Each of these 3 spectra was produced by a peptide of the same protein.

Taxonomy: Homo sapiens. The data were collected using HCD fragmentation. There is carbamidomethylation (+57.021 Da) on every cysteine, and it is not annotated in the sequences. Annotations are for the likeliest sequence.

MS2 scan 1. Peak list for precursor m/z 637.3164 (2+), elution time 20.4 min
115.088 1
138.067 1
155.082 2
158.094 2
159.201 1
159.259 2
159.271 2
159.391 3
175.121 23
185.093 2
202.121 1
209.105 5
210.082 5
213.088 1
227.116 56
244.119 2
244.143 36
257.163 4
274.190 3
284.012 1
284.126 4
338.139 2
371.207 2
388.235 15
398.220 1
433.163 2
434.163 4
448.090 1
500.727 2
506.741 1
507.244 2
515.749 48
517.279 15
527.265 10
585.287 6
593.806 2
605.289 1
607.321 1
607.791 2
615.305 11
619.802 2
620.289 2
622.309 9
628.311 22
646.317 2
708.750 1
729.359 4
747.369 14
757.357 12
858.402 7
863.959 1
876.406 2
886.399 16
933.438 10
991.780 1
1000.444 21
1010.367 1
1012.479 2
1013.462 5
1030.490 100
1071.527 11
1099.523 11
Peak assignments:
175.121 → y1
274.190 → y2
388.235 → y3
517.279 → y4
646.317 → y5
747.369 → y6
876.406 → y7
933.438 → y8
1030.490 → y9
515.749 → y9 2+
593.806 → y10 2+
244.143 → b2
398.220 → b4
527.265 → b5
628.311 → b6
757.357 → b7
886.399 → b8
1000.444 → b9
500.727 → b9 2+
1099.523 → b10
158.094 → y1-NH3
257.163 → y2-NH3
371.207 → y3-NH3
729.359 → y6-H2O
858.402 → y7-H2O
1012.479 → y9-H2O
1013.462 → y9-NH3
506.741 → y9-H2O 2+
585.287 → y10-NH3 2+
227.116 → b2-NH3
155.082 → PG internal
284.126 → PGE internal
507.244 → y9-H2O 2+ isotope
Candidates, best first:
#1 SRPGETEENVR [firm]

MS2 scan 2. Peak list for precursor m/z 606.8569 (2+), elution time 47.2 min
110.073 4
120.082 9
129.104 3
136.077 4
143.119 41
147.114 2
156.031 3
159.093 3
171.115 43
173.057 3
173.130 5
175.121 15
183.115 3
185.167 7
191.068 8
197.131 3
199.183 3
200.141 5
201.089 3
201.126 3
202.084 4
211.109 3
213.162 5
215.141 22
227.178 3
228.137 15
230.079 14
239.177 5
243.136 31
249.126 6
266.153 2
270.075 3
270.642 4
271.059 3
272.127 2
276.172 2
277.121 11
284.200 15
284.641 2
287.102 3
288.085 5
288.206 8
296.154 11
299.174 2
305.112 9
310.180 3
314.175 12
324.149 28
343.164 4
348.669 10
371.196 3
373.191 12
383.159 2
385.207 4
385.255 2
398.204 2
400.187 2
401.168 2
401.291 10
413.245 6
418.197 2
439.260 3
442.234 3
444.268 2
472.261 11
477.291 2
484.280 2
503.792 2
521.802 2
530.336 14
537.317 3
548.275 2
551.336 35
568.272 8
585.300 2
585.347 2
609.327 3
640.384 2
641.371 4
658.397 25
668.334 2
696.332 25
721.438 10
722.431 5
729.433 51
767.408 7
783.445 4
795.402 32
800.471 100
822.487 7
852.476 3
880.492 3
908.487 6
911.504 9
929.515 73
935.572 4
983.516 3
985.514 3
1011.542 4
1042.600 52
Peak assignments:
175.121 → y1
288.206 → y2
401.291 → y3
530.336 → y4
658.397 → y5
729.433 → y6
800.471 → y7
929.515 → y8
1042.600 → y9
521.802 → y9 2+
171.115 → b2
284.200 → b3
413.245 → b4
484.280 → b5
640.384 → y5-H2O
641.371 → y5-NH3
783.445 → y7-NH3
911.504 → y8-H2O
795.402 → b8-NH3
908.487 → b9-NH3
143.119 → a2
185.167 → VL-CO internal
199.183 → LL-CO internal
201.089 → EA internal
213.162 → VL internal
215.141 → LE-CO internal
227.178 → LL internal
243.136 → LE internal
272.127 → EAA internal
314.175 → LEA internal
371.196 → QEL internal
400.187 → EAAQ internal
442.234 → AQEL internal
Candidates, best first:
#1 AVLEAAQELLR [firm]

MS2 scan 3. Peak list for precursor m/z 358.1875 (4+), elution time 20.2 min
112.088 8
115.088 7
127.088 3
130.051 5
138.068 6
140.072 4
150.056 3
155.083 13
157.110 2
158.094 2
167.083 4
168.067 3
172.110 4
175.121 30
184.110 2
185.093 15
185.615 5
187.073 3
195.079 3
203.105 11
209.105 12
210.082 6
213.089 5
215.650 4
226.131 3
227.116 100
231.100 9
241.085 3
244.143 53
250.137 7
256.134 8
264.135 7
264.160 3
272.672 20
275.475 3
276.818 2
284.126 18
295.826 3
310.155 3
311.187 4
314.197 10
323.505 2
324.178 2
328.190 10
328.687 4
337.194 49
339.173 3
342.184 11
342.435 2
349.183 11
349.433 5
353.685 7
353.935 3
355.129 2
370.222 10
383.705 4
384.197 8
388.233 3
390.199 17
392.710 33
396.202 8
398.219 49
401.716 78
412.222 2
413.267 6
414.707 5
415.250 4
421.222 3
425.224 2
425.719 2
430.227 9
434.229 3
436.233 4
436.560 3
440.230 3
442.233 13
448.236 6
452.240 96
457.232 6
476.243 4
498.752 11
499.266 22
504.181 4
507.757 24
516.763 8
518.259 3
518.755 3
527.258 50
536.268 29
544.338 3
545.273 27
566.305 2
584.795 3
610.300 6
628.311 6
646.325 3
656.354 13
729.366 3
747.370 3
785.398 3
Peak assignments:
175.121 → y1
215.650 → y3 2+
544.338 → y4
272.672 → y4 2+
337.194 → y5 2+
401.716 → y6 2+
452.240 → y7 2+
516.763 → y8 2+
545.273 → y9 2+
396.202 → y10 3+
448.236 → y11 3+
244.143 → b2
398.219 → b4
527.258 → b5
264.135 → b5 2+
628.311 → b6
157.110 → y1-H2O
158.094 → y1-NH3
314.197 → y2-NH3
413.267 → y3-NH3
264.160 → y4-NH3 2+
656.354 → y5-NH3
328.190 → y5-H2O 2+
785.398 → y6-NH3
392.710 → y6-H2O 2+
507.757 → y8-H2O 2+
536.268 → y9-H2O 2+
584.795 → y10-H2O 2+
226.131 → b2-H2O
227.116 → b2-NH3
610.300 → b6-H2O
370.222 → a4
499.266 → a5
353.685 → p-H2O 4+
353.935 → p-NH3 4+
127.088 → PG-CO internal
155.083 → PG internal
187.073 → GE internal
203.105 → ET-CO internal
213.089 → ET-H2O internal
231.100 → ET internal
284.126 → PGE internal
311.187 → RPG internal
440.230 → RPGE internal
112.088 → R-NH3 immonium
Candidates, best first:
#1 SRPGETEENVRR [firm]

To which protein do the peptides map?
ATPase family gene 2 protein homolog B (AFG2B, Q9BVQ7).

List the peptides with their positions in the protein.
AVLEAAQELLR (130-140), SRPGETEENVR (273-283), SRPGETEENVRR (273-284).

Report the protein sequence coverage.
covered=23; length=753 residues; coverage=3%